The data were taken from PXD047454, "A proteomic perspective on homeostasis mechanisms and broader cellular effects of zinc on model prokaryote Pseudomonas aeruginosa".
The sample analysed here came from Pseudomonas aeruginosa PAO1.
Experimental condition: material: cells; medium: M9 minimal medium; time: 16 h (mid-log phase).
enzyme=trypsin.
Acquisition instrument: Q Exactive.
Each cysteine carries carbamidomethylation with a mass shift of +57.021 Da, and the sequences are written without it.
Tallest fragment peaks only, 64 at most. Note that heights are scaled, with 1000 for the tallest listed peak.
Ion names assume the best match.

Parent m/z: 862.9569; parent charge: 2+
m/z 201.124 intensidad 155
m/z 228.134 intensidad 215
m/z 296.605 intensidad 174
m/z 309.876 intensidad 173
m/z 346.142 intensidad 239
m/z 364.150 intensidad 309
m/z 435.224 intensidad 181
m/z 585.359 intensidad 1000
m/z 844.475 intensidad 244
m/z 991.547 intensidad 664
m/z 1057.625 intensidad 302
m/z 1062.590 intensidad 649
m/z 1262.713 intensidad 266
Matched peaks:
201.124	int. SL
346.142	b_3-H2O
364.150	b_3
585.359	y_5
844.475	y_8
991.547	y_9
1062.590	y_10
1262.713	y_12
Top candidate: FTDVSLAFGTTPLLDK
ID confidence: good
Other possibilities: n/a
Molecular formula: C80H125N17O25
Calculated monoisotopic mass: 1723.9033 Da
Bonds covered: 6 of 15
Neutral mass: 1723.899 Da
Order taken from the database: F1-D3, S5-L6, G9-T11, P12-K16